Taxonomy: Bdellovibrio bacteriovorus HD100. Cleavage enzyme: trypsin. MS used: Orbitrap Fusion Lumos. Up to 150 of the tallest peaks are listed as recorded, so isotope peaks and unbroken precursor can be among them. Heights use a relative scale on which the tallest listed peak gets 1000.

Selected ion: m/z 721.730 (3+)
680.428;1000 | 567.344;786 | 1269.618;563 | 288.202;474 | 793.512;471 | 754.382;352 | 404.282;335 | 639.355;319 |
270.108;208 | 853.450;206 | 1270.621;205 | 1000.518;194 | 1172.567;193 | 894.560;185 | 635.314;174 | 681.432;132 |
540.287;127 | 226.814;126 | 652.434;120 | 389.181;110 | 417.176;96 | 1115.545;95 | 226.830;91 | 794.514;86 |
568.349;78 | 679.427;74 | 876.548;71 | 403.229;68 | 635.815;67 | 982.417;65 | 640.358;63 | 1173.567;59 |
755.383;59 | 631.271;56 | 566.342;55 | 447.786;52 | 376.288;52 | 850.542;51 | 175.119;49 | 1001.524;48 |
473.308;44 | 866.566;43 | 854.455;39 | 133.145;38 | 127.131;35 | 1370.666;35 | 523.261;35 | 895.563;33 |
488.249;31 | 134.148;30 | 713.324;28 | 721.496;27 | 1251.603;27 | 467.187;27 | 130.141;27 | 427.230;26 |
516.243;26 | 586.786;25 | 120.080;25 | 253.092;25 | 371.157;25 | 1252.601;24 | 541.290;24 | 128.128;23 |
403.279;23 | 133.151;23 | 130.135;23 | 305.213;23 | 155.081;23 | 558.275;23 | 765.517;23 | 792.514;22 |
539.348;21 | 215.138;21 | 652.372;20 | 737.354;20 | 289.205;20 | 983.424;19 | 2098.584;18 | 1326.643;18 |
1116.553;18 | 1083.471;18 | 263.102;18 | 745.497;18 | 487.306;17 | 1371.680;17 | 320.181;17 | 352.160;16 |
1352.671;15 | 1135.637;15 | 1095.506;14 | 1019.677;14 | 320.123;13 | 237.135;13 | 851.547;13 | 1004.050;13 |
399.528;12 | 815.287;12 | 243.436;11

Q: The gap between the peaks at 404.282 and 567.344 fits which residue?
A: The difference is 163.062, which corresponds to tyrosine (Y), residue mass 163.063.

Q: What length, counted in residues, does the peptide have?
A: 16 amino acid residues.

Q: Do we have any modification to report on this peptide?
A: Yes, this peptide carries a TMTpro tag on the N-terminus.

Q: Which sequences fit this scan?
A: [TMTpro]-VYILTPGDFVDVHDLR [0.99]

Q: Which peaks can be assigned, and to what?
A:
120.080  immonium F
127.131  tag reporter
128.128  tag reporter
130.135  tag reporter
130.141  tag reporter
133.145  tag reporter
133.151  tag reporter
134.148  tag reporter
155.081  PG internal
175.119  y1
215.138  LT internal
237.135  VH internal
253.092  HD internal
263.102  DF internal
270.108  PGD internal
288.202  y2
289.205  y2 isotope
305.213  cleaved tag
320.123  GDF internal
320.181  y5++
352.160  DVH internal
371.157  TPGD internal
376.288  a1
403.229  y3
404.282  b1
417.176  PGDF internal
427.230  y7++
467.187  DVHD internal
516.243  PGDFV internal
523.261  y4-NH3
539.348  a2
540.287  y4
541.290  y4 isotope
558.275  y9++
567.344  b2
568.349  b2 isotope
586.786  y10++
631.271  PGDFVD internal
635.314  y11++
635.815  y11++ isotope
639.355  y5
640.358  y5 isotope
652.434  a3
680.428  b3
681.432  b3 isotope
737.354  y6-NH3
754.382  y6
755.383  y6 isotope
765.517  a4
793.512  b4
794.514  b4 isotope
853.450  y7
854.455  y7 isotope
866.566  a5
876.548  b5-H2O
894.560  b5
895.563  b5 isotope
1000.518  y8
1001.524  y8 isotope
1115.545  y9
1116.553  y9 isotope
1172.567  y10
1173.567  y10 isotope
1251.603  y11-H2O
1252.601  y11-H2O isotope
1269.618  y11
1270.621  y11 isotope
1370.666  y12
1371.680  y12 isotope

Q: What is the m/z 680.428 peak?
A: Assignment for m/z 680.428: b3, i.e. the first 3 residues (VYI), charge 1+.

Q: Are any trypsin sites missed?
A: There are none.

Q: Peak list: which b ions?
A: b1, b2, b3, b4 and b5.